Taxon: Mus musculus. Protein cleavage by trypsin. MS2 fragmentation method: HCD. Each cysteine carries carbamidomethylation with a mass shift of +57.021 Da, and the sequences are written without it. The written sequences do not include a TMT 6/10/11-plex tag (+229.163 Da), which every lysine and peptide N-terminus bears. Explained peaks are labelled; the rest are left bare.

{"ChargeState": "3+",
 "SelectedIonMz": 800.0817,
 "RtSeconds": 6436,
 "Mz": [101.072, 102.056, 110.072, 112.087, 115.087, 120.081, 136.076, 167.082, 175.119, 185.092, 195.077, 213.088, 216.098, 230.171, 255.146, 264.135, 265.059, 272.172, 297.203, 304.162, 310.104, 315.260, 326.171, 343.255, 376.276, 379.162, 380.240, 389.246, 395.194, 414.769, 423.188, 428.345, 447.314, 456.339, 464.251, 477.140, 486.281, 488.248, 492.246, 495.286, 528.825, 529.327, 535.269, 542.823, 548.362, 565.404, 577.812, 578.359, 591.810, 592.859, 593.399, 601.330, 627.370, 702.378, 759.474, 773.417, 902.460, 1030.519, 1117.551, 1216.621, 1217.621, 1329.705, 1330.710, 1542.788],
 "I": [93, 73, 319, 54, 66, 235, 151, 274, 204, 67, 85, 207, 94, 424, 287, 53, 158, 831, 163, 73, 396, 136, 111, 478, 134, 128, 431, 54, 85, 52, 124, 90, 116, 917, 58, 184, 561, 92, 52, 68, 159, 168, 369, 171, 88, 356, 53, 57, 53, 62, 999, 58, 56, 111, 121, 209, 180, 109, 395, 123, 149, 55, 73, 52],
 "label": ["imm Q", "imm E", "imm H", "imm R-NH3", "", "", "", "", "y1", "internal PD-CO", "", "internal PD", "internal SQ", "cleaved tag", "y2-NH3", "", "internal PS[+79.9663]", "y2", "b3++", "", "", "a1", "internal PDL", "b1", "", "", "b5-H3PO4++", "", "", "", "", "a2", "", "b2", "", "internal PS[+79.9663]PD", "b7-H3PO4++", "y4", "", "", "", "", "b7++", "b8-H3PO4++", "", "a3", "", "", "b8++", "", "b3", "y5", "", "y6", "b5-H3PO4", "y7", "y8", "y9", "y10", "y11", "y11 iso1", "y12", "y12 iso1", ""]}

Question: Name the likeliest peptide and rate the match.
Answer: LLHPS[+79.9663]PDLVSQEATLSEPR
Confidence: almost certain, 99%
Other contenders: none

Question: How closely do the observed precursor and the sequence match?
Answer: The expected m/z is 800.0787, making the error +3.7 ppm.

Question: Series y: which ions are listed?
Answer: y1, y2, y4, y5, y6, y7, y8, y9, y10, y11 and y12.